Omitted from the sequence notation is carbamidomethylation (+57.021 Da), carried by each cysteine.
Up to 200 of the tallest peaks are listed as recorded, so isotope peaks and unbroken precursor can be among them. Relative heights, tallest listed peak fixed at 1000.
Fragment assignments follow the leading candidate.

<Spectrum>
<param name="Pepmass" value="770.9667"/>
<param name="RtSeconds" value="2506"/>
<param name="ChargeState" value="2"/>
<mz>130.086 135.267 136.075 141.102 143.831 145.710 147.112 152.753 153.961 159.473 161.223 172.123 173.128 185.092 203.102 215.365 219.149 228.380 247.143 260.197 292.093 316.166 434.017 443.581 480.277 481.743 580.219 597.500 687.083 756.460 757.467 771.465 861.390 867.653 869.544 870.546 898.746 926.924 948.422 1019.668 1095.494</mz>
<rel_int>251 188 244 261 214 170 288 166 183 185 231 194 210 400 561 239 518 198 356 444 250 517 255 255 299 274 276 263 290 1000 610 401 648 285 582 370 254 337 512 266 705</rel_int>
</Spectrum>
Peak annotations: 147.112 y1+, 260.197 y2+, 756.460 y7+, 869.544 y8+, 203.102 b2+, 130.086 y1-NH3+, 185.092 b2-H2O+, 757.467 y7+ iso1, 870.546 y8+ iso1
Plausible peptides:
1. TTLDLKLPVNSVLK (0.90)
Modifications: none
Calculated monoisotopic mass: 1539.9236 Da
Precursor mass error: -3.1 ppm
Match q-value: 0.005
Protein match: Methyl-accepting chemotaxis protein (Fjoh_2937, A5FFQ6)
Organism: Flavobacterium johnsoniae
Residues whose order the peaks leave open: L3-K6, P8-V12

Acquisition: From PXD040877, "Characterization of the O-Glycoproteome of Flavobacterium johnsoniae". Sampled organism(s): Flavobacterium johnsoniae UW101. Conditions of this sample: strain: UW101; extract: SDS-PAGE gel bands, trypsin digest. Digestion protease: trypsin. Instrument of acquisition: Orbitrap Fusion Lumos.